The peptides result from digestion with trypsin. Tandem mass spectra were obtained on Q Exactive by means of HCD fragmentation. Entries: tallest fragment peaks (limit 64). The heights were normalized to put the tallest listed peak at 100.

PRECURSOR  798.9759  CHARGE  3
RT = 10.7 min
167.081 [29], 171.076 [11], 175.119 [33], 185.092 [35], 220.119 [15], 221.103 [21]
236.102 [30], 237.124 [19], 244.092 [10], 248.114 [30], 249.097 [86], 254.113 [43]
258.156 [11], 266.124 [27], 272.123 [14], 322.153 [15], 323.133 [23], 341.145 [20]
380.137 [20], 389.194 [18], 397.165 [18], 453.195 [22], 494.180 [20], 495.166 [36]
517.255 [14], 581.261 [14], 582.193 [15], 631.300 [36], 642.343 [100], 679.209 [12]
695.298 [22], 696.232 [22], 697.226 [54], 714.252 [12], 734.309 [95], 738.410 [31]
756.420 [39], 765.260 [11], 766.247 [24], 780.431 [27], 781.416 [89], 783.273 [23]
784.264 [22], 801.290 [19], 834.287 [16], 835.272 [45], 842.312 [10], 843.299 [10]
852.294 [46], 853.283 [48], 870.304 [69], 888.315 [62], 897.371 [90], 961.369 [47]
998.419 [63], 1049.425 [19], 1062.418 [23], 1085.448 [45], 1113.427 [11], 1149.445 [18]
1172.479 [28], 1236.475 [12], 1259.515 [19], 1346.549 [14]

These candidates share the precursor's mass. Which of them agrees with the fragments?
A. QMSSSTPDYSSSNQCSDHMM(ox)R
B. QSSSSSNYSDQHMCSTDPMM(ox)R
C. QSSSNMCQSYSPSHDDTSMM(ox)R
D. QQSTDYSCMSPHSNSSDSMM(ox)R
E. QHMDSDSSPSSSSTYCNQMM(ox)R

E

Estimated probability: 0.85
Alternative assignments: QHMDSDSSPSSSSTYCNQM(ox)MR [0.10]
Peaks accounted for (best match): 175.119 -> y1; 248.114 -> b2-18; 249.097 -> b2-17; 254.113 -> internal-SSP-18; 258.156 -> y2-64; 266.124 -> b2; 272.123 -> internal-SSP; 322.153 -> y2; 380.137 -> b3-17; 389.194 -> y3-64; 397.165 -> b3; 453.195 -> y3; 494.180 -> b4-18; 495.166 -> b4-17; 517.255 -> y4-64; 581.261 -> y4; 582.193 -> b5-17; 631.300 -> y5-64; 695.298 -> y5; 696.232 -> b6-18; 697.226 -> b6-17; 714.252 -> b6; 734.309 -> y6-64; 783.273 -> b7-18; 784.264 -> b7-17; 801.290 -> b7; 870.304 -> b8-18; 888.315 -> b8; 897.371 -> y7-64; 961.369 -> y7; 998.419 -> y8-64; 1062.418 -> y8; 1085.448 -> y9-64; 1149.445 -> y9; 1172.479 -> y10-64; 1236.475 -> y10; 1259.515 -> y11-64; 1346.549 -> y12-64